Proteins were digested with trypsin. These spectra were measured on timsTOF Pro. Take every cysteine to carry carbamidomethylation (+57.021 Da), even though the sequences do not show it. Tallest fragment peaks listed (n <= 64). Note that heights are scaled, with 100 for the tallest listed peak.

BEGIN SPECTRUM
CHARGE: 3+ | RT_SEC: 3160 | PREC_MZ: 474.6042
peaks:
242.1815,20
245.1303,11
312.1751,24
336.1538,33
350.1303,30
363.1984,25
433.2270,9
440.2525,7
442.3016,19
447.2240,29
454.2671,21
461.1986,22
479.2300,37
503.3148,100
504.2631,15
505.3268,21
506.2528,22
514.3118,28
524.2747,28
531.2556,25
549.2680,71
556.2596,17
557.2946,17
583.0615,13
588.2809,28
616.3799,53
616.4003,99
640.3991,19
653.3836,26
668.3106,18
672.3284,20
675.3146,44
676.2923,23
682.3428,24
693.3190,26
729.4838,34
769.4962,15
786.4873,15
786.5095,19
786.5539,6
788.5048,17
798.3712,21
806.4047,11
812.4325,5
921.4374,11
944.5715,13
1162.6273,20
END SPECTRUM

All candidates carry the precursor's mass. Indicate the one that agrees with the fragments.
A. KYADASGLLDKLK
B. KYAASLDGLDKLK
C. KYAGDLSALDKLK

Choose A, KYADASGLLDKLK.

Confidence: 99%
Ion assignments: 503.31 [y4]; 616.40 [y5 +L]; 729.48 [y6 +L]; 786.51 [y7 +G]; 944.57 [y9 +AS]; 363.20 [b3 +KYA]; 549.27 [b5 +DA]; 693.32 [b7 +SG]; 806.40 [b8 +L]; 1162.63 [b11 +LDK]; 769.50 [y7-NH3]; 461.20 [b4-NH3]; 531.26 [b5-H2O]; 675.31 [b7-H2O]; 676.29 [b7-NH3]